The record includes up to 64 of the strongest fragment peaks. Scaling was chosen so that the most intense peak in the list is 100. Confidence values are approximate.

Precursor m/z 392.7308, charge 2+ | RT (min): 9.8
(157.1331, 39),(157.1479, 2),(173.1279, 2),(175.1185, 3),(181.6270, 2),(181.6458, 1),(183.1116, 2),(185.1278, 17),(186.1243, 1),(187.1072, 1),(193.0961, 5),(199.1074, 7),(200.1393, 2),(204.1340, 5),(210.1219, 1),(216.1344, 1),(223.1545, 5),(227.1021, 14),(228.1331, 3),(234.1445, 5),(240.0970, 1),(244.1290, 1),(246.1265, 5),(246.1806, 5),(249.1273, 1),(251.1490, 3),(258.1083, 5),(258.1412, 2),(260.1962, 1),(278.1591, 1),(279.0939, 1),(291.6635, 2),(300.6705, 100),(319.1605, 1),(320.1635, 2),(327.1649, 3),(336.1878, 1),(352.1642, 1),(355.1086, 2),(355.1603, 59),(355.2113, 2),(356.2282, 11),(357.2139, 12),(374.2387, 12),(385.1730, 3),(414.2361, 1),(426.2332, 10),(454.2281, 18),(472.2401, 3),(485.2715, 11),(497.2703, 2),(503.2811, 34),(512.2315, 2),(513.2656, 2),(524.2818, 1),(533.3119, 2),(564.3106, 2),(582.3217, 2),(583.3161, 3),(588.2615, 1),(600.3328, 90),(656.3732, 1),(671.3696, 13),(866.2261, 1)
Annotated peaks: 246.18: y2 +VK; 374.24: y3 +Q; 503.28: y4 +E; 600.33: y5 +P; 300.67: y5^2+; 671.37: y6 +A; 336.19: y6^2+; 185.13: b2 +LA; 356.23: y3-18; 357.21: y3-17; 485.27: y4-18; 582.32: y5-18; 291.66: y5-18^2+; 157.13: a2; 199.11: internal PE-28; 200.14: internal QV-28; 227.10: internal PE; 228.13: internal QV; 240.10: internal EQ-18; 258.11: internal EQ; 355.16: internal PEQ; 454.23: internal PEQV
Best match: LAPEQVK (confidence 0.99)
Molecular formula: C35H61N9O11; Monoisotopic mass: 783.4491 Da; Mass error: -2.6 ppm; Backbone bonds with an ion: 5 of 6; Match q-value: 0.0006; Protein match: Chromo domain-containing protein 1 (CHD1, P32657); Position in protein: 330-336; Neutral mass: 783.447 Da

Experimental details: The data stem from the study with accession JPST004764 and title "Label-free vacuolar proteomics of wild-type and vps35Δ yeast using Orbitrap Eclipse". Organism: Saccharomyces cerevisiae. Conditions of this sample: strain: BY4741; material: isolated vacuoles; genotype: vps35 deletion; time: stationary phase. Protease used: trypsin. Acquired on Orbitrap Eclipse with HCD.